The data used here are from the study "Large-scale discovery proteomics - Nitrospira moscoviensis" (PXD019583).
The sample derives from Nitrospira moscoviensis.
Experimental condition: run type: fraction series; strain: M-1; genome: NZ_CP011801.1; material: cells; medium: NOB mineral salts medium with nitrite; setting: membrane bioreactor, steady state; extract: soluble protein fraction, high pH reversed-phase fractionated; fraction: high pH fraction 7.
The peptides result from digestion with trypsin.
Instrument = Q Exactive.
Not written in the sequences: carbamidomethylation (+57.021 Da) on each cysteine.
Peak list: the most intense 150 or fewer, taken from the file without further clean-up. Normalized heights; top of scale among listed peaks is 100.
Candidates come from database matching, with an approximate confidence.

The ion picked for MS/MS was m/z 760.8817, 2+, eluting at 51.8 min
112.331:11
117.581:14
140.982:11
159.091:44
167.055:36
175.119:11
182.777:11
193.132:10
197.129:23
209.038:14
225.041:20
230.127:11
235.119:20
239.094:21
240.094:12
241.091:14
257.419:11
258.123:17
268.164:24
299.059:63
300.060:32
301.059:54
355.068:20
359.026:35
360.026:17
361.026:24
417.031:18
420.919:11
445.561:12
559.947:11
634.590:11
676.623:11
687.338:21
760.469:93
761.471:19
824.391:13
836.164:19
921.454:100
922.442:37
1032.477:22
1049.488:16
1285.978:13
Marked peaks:
y1 +R: 175.119
y5: 687.338
y6 +H: 824.391
y7 +P: 921.454
y8-NH3: 1032.477
b2-H2O: 197.129
b3-H2O: 268.164
Imm-W: 159.091
Sequences that fit:
  LTAWQPHTFYTR: strong
Error: -5.5 ppm; Share of listed intensity explained: 26%; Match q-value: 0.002; Protein: Apolipoprotein N-acyltransferase (lnt, A0A0K2GCV3); Taxon: Nitrospira moscoviensis